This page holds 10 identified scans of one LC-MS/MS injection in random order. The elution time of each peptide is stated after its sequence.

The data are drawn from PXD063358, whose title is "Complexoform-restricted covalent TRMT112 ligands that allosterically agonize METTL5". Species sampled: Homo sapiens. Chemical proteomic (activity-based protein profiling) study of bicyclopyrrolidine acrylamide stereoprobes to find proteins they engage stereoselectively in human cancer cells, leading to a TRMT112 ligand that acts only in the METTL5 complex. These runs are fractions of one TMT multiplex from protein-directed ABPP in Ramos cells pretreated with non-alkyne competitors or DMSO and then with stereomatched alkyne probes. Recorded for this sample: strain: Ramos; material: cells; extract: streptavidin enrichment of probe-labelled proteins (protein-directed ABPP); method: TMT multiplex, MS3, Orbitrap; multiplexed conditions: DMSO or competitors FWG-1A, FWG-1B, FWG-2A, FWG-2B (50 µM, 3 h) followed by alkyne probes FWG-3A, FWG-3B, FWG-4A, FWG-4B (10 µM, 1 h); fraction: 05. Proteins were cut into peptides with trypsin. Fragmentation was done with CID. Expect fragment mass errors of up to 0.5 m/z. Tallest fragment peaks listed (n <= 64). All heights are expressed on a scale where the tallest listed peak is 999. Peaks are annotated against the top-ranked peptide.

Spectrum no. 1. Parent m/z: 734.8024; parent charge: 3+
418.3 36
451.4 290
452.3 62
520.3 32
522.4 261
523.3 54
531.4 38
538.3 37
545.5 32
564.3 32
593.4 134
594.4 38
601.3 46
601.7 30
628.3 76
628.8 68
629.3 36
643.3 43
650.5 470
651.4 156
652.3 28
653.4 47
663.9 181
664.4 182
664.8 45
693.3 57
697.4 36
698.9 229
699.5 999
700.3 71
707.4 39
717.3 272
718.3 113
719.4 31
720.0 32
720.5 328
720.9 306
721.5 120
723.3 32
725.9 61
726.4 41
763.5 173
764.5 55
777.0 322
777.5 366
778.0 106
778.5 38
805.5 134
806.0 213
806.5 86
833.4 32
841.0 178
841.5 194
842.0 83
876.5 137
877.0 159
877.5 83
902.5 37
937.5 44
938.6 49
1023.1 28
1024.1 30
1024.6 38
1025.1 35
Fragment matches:
  451.4 y1
  522.4 y2
  593.4 y3
  650.5 y4
  763.5 y5
  538.3 y8++
  564.3 b8++
  664.4 b10++
  720.5 b11++
  777.5 b12++
  805.5 b13++
  841.5 b14++
  877.0 b15++
  452.3 y1 isotope
  523.3 y2 isotope
  594.4 y3 isotope
  651.4 y4 isotope
  764.5 y5 isotope
Potential peptides:
- [+304.2071]-RLAIQLGAQALLGAAK[+304.2071]: 99%
RT (min): 117.1

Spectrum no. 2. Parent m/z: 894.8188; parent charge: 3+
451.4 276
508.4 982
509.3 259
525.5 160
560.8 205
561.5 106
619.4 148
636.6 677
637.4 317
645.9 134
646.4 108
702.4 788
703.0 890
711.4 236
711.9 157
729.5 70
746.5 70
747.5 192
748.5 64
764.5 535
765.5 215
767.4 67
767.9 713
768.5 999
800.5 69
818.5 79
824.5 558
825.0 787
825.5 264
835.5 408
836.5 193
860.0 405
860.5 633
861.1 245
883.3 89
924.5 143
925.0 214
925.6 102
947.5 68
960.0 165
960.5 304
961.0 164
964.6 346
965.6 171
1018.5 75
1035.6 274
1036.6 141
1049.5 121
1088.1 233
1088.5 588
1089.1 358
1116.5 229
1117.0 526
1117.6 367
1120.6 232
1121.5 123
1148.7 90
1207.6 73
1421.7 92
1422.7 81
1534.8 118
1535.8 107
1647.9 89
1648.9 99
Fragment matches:
  451.4 y1
  508.4 y2
  636.6 y3
  764.5 y4
  835.5 y5
  964.6 y6
  1035.6 y7
  1148.7 y8
  1049.5 b7
  525.5 b7++
  1120.6 b8
  560.8 b8++
  1207.6 b9
  1421.7 b11
  711.4 b11++
  1534.8 b12
  767.9 b12++
  1647.9 b13
  824.5 b13++
  860.0 b14++
  924.5 b15++
  960.0 b16++
  1088.5 b18++
  1117.0 b19++
  619.4 y3-NH3
  746.5 y4-H2O
  747.5 y4-NH3
  818.5 y5-NH3
  947.5 y6-NH3
  1018.5 y7-NH3
  729.5 y11-H2O++
  645.9 b10-H2O++
  702.4 b4-H2O or b11-H2O++
  509.3 y2 isotope
  637.4 y3 isotope
  748.5 y4-NH3 isotope
  765.5 y4 isotope
  836.5 y5 isotope
  965.6 y6 isotope
  1036.6 y7 isotope
  1121.5 b8 isotope
  1422.7 b11 isotope
  1535.8 b12 isotope
  1648.9 b13 isotope
Potential peptides:
- [+304.2071]-EGTQEEAASTLLLAEAQQGK[+304.2071]: 99%
RT (min): 98.9

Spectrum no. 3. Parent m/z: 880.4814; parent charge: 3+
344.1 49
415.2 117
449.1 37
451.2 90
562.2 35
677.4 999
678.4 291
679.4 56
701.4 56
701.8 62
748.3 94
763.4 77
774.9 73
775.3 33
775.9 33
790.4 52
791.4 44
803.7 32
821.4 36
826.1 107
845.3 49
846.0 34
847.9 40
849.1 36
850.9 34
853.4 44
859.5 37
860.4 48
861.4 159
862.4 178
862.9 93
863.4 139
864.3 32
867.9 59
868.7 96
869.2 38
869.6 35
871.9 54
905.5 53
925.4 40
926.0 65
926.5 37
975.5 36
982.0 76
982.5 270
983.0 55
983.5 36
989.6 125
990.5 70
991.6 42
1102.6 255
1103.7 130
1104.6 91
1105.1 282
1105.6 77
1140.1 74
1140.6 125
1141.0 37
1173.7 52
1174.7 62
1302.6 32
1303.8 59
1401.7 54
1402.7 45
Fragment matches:
  451.2 y1
  677.4 y3
  790.4 y4
  905.5 y5
  826.1 y12++
  763.4 b4
  989.6 b6
  1102.6 b7
  1173.7 b8
  1401.7 b10
  701.4 b10++
  774.9 b11++
  867.9 b13++
  982.5 b15++
  678.4 y3 isotope
  990.5 b6 isotope
  1402.7 b10 isotope
Potential peptides:
- [+304.2071]-EDTLLLIAEVM[+15.9949]GEDIPEK[+304.2071]: 99%
RT (min): 145.6

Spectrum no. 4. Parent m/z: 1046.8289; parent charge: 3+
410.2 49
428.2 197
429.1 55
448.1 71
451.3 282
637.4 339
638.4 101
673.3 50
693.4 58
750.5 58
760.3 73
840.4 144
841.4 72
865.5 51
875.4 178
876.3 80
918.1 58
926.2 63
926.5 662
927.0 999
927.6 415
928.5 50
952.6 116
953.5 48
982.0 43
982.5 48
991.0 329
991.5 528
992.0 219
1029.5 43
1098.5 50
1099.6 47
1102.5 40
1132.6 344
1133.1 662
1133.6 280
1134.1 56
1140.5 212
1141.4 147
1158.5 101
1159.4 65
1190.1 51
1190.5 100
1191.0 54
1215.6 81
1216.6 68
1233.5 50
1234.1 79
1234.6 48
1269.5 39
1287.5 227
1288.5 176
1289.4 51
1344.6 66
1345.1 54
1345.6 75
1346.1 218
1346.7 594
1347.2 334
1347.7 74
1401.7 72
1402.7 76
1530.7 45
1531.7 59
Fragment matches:
  451.3 y1
  637.4 y2
  750.5 y3
  865.5 y4
  952.6 y5
  927.0 y13++
  991.5 y14++
  1132.6 y17++
  1190.5 y18++
  1346.7 y21++
  448.1 b3
  673.3 b5
  760.3 b6
  875.4 b7
  1158.5 b10
  1287.5 b11
  1344.6 b23++
  1401.7 y22-H2O++
  1140.5 b10-H2O
  1269.5 b11-H2O
  638.4 y2 isotope
  876.3 b7 isotope
  953.5 y5 isotope
  1159.4 b10 isotope
  1288.5 b11 isotope
Potential peptides:
- [+42.0106]-M[+15.9949]EEPQSDPSVEPPLSQETFSDLWK[+304.2071]: 99%
RT (min): 144.2

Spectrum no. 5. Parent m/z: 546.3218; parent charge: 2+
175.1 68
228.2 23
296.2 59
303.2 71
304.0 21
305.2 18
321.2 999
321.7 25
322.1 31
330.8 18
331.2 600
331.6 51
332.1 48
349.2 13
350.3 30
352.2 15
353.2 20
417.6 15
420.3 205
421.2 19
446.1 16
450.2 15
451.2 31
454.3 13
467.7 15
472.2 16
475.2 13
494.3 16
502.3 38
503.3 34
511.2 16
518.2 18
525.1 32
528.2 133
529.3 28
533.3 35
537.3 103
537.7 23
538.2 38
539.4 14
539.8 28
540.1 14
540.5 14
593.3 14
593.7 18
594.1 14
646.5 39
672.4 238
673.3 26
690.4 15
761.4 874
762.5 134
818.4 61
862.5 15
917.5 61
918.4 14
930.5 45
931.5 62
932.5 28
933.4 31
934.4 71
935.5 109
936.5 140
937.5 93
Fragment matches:
  175.1 y1
  331.2 y3
  672.4 y6
  420.3 b1
  533.3 b2
  646.5 b3
  761.4 b4
  818.4 b5
  917.5 b6
  537.3 parent-H2O++
  421.2 b1 isotope
  673.3 y6 isotope
  762.5 b4 isotope
  918.4 b6 isotope
Potential peptides:
- [+304.2071]-DILDGVR: 99%
RT (min): 50.3

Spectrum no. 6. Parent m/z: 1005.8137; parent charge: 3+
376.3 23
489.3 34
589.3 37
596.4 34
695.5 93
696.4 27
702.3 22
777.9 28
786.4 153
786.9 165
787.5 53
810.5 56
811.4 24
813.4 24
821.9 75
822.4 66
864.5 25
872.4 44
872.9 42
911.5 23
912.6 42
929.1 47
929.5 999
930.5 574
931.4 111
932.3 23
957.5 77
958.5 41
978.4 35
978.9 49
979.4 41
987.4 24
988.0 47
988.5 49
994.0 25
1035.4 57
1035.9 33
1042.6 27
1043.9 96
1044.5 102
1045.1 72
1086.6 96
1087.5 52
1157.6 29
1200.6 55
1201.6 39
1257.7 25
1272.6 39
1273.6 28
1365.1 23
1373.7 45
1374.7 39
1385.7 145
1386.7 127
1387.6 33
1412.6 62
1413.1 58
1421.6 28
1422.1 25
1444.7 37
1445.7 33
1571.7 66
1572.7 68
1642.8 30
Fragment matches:
  489.3 y4
  929.5 y8
  1042.6 y9
  1157.6 y10
  1272.6 y11
  1373.7 y12
  1444.7 y13
  376.3 b1
  596.4 b3
  695.5 b4
  810.5 b5
  957.5 b6
  1086.6 b7
  1200.6 b8
  1257.7 b9
  1385.7 b10
  1571.7 b11
  786.4 b11++
  1642.8 b12
  821.9 b12++
  872.4 b13++
  987.4 b15++
  1044.5 b16++
  911.5 y8-H2O
  912.6 y8-NH3
  978.4 b15-H2O++
  696.4 b4 isotope
  811.4 b5 isotope
  930.5 y8 isotope
  958.5 b6 isotope
  1087.5 b7 isotope
  1273.6 y11 isotope
  1374.7 y12 isotope
  1386.7 b10 isotope
  1445.7 y13 isotope
  1572.7 b11 isotope
Potential peptides:
- [+304.2071]-AGYVDFENGQWATDDIPDDLNSIR: 99%
RT (min): 126.9

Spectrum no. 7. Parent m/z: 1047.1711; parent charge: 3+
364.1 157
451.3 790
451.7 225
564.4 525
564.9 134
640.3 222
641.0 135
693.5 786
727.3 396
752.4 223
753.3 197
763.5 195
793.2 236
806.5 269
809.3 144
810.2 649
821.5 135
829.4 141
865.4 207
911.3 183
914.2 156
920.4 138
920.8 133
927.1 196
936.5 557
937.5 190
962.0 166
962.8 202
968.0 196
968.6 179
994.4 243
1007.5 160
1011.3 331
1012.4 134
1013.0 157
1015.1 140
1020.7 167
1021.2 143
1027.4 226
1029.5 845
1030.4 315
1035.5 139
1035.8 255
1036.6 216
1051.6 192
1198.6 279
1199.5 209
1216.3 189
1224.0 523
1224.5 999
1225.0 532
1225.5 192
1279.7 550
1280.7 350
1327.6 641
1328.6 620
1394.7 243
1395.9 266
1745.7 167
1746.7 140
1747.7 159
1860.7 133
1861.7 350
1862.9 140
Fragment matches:
  451.3 y1
  564.4 y2
  693.5 y3
  806.5 y4
  920.4 y5
  1035.5 y6
  1279.7 y8
  640.3 y8++
  1394.7 y9
  752.4 b4
  865.4 b5
  936.5 b6
  1051.6 b7
  1198.6 b8
  1327.6 b9
  809.3 b11++
  1745.7 b12
  1860.7 b13
  1224.5 b18++
  937.5 b6 isotope
  1199.5 b8 isotope
  1280.7 y8 isotope
  1328.6 b9 isotope
  1395.9 y9 isotope
  1746.7 b12 isotope
Potential peptides:
- [+304.2071]-ADFNLADFEC[+57.0215]EEDPFDNLELK[+304.2071]: 99%
RT (min): 157.8

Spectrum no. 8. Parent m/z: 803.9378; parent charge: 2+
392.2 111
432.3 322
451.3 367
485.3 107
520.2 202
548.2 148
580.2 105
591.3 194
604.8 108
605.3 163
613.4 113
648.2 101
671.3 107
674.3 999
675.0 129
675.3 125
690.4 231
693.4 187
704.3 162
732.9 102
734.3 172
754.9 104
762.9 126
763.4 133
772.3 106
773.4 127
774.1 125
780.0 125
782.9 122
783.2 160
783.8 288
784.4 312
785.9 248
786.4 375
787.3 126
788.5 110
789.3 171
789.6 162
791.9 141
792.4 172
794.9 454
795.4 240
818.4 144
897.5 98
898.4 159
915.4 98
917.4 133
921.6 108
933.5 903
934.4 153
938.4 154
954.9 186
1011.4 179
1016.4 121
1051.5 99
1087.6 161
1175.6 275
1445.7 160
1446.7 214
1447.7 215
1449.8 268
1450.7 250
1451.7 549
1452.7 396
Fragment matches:
  432.3 y4
  674.3 y6
  789.3 y7
  917.4 y8
  1016.4 y9
  1087.6 y10
  392.2 b1
  520.2 b2
  591.3 b3
  690.4 b4
  818.4 b5
  933.5 b6
  1175.6 b8
  915.4 b6-H2O
  794.9 parent-H2O++
  934.4 b6 isotope
Potential peptides:
- [+304.2071]-SQAVQDLESLGR: 99%
RT (min): 72.2

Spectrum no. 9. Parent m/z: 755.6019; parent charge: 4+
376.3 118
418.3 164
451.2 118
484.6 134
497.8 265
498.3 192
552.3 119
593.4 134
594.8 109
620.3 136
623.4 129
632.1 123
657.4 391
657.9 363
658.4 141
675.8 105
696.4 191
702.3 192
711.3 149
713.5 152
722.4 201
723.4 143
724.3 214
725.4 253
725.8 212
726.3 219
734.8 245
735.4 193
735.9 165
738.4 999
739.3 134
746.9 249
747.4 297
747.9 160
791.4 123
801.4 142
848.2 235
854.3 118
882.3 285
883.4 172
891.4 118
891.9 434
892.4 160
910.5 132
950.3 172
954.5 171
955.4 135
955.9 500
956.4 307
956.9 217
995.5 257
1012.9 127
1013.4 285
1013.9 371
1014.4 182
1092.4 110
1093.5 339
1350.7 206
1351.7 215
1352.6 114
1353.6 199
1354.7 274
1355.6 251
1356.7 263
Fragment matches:
  451.2 y1
  657.4 y8++
  848.2 y11++
  891.9 y12++
  594.8 y12+++
  1012.9 y14++
  675.8 y14+++
  376.3 b1
  593.4 b3
  722.4 b4
  995.5 b6
  1013.9 b15++
  854.3 b12++ or a5
  955.9 b14++ or y13++
Potential peptides:
- [+304.2071]-AGC[+57.0215]EC[+57.0215]LNESDEHGFDNC[+57.0215]LRK[+304.2071]: 99%
RT (min): 44.5

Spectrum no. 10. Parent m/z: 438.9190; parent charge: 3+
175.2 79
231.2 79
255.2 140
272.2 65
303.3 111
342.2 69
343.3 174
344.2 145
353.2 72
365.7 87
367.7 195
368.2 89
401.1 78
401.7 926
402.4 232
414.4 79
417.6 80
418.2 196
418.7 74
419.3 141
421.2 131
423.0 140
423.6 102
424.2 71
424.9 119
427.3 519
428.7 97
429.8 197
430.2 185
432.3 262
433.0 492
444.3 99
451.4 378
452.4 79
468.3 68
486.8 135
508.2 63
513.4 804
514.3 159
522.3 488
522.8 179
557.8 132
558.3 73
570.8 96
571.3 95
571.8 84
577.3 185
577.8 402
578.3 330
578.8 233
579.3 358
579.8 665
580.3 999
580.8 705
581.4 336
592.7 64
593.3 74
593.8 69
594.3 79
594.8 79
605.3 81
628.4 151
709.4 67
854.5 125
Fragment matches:
  175.2 y1
  272.2 y2
  343.3 y3
  513.4 y5
  628.4 y6
  854.5 y8
  231.2 b1++
  558.3 b2
  401.7 b4++
  486.8 b6++
  522.3 b7++
  570.8 b8++
  255.2 y2-NH3
  433.0 parent-H2O+++
  514.3 y5 isotope
Potential peptides:
- [+304.2071]-RPEDAVAPR: 98%
RT (min): 17.7